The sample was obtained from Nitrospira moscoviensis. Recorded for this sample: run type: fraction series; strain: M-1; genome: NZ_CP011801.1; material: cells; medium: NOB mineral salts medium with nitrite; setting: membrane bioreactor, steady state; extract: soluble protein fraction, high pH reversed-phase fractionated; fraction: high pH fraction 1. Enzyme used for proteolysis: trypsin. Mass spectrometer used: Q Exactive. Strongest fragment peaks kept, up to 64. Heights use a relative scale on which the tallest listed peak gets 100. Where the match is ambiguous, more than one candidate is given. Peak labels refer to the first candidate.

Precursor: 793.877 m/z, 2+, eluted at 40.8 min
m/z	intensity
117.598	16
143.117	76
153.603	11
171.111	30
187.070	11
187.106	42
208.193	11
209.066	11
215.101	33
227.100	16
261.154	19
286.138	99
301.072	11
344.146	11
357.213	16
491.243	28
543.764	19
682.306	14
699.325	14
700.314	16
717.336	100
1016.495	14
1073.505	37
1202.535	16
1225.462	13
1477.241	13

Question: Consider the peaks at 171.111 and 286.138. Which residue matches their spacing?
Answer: Observed difference: 115.027. Matching residue: aspartate (D). Residue mass: 115.027.

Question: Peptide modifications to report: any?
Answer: No modifications to list.

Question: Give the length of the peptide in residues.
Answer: 15 residues long.

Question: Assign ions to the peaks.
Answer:
| m/z | ion |
|---|---|
| 143.117 | a2 |
| 171.111 | b2 |
| 187.070 | EG internal |
| 187.106 | VD-CO internal |
| 215.101 | VD internal |
| 227.100 | PE internal |
| 261.154 | y2 |
| 286.138 | b3 |
| 491.243 | y4 |
| 699.325 | y6-H2O |
| 700.314 | y6-NH3 |
| 717.336 | y6 |
| 1073.505 | y10 |
| 1202.535 | y11 |

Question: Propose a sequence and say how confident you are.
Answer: AVDVEGGELPETENK
Assignment confidence: confident

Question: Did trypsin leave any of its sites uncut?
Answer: Missed cleavages: none.